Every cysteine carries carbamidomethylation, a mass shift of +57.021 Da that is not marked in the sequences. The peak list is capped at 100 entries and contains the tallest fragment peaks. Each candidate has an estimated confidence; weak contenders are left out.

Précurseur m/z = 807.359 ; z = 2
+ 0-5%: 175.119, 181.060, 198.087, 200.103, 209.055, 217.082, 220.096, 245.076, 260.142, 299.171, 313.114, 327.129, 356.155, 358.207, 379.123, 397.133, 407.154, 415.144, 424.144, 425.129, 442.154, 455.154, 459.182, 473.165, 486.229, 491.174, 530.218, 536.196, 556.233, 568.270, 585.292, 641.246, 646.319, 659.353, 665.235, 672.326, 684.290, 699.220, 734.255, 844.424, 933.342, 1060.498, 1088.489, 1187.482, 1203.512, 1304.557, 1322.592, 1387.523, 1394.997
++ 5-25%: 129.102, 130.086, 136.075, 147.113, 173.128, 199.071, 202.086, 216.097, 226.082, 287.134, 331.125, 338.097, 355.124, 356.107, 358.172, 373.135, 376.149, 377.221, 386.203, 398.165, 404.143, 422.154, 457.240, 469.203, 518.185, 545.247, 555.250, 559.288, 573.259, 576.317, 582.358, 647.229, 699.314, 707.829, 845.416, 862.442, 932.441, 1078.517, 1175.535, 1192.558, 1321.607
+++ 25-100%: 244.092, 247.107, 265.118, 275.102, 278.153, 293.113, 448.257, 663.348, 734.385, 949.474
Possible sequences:
1) EYENESQASQAVMK [0.99]
Elemental formula: C66H104N18O27S
Theoretical neutral mass: 1612.7039 Da
Source protein: Spliceosome associated factor 3, U4/U6 recycling protein (SART3, Q15020)
What each peak is:
m/z 129.102: y1-18
m/z 130.086: y1-17
m/z 136.075: immonium Y
m/z 147.113: y1
m/z 198.087: internal SQ-18
m/z 199.071: internal ES-18
m/z 200.103: internal QA
m/z 216.097: internal SQ
m/z 217.082: internal ES
m/z 226.082: internal EN-18
m/z 244.092: internal EN
m/z 260.142: y2-18
m/z 265.118: a2
m/z 275.102: b2-18
m/z 278.153: y2
m/z 287.134: internal SQA
m/z 293.113: b2
m/z 299.171: internal QAV
m/z 313.114: internal NES-18
m/z 331.125: internal NES
m/z 355.124: internal ENE-18
m/z 358.172: internal ASQA
m/z 373.135: internal ENE
m/z 377.221: y3
m/z 386.203: internal SQAV
m/z 404.143: b3-18
m/z 407.154: internal YEN
m/z 422.154: b3
m/z 448.257: y4
m/z 459.182: internal NESQ
m/z 518.185: b4-18
m/z 536.196: b4
m/z 559.288: y5-17
m/z 576.317: y5
m/z 646.319: y6-17
m/z 647.229: b5-18
m/z 663.348: y6
m/z 665.235: b5
m/z 734.255: b6-18
m/z 734.385: y7
m/z 845.416: y8-17
m/z 862.442: y8
m/z 932.441: y9-17
m/z 949.474: y9
m/z 1060.498: y10-18
m/z 1078.517: y10
m/z 1175.535: y11-17
m/z 1192.558: y11
m/z 1321.607: y12

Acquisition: The sample originates from Homo sapiens. Conditions of this sample: clinical group: histologically normal; time: adult; material: B cells; extract: basic reversed-phase peptide fractionation; method: basic reversed-phase fractionation, LTQ Orbitrap Elite; fraction: 13. Dissociation method: HCD.